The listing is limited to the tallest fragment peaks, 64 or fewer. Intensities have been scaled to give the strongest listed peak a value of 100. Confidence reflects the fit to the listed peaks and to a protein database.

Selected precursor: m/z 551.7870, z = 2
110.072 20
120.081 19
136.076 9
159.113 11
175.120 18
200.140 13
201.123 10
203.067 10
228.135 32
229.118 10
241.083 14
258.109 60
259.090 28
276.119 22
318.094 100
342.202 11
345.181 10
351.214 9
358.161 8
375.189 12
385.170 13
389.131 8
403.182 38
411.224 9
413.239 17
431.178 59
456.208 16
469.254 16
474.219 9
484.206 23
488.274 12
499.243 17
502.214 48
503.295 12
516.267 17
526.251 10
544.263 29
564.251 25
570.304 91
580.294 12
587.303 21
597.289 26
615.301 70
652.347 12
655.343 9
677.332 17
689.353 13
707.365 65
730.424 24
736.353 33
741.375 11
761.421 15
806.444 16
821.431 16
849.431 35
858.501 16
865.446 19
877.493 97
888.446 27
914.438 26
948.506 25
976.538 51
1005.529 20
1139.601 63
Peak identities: 276.119 y2 +QE | 375.189 y3 +V | 488.274 y4 +I | 203.067 b2 +SD | 318.094 b3 +D | 431.178 b4 +L | 544.263 b5 +I | 615.301 b6 +A | 258.109 y2-H2O | 259.090 y2-NH3 | 358.161 y3-NH3 | 526.251 b5-H2O | 597.289 b6-H2O | 403.182 a4 | 516.267 a5 | 587.303 a6 | 342.202 int(DLI) | 413.239 int(DLIA)
Call: SDDLIAIVQE
How sure: confident, 99%
Modified residues: none | Chemical formula: C47H79N11O19 | Calculated mass: 1101.5554 Da | Mass error: +3.7 ppm | Share of listed intensity explained: 34% | Bonds covered: 7 of 9 | Neutral mass: 1101.559 Da

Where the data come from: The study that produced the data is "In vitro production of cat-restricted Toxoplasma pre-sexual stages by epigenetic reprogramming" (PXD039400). Species listed for the study: Homo sapiens and Toxoplasma gondii RH. Proteolysis was carried out with trypsin. Mass spectrometer used: Q Exactive HF.